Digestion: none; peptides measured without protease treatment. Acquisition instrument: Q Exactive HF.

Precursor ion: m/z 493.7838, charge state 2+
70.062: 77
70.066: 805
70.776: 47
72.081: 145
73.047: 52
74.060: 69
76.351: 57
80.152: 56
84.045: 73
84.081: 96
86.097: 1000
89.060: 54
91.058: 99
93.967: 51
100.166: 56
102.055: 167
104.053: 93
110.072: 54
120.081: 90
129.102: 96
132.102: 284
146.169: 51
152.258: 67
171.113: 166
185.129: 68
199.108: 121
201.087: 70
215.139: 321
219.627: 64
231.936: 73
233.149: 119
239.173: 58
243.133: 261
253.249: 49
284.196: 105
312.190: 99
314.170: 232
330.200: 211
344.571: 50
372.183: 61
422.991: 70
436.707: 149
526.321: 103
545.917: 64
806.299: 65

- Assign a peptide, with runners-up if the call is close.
  - LEALVMPTL (99%)

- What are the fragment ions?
  y1 (132.102) | y2 (233.149) | y3 (330.200) | b2 (243.133) | b3 (314.170) | b5 (526.321) | y3-H2O (312.190) | a2 (215.139) | internal PT-CO (171.113) | internal AL (185.129) | internal PT (199.108) | internal EA (201.087) | internal ALV (284.196) | P immonium (70.066) | V immonium (72.081) | T immonium (74.060) | E-H2O immonium (84.045) | L/I immonium (86.097) | E immonium (102.055) | M immonium (104.053)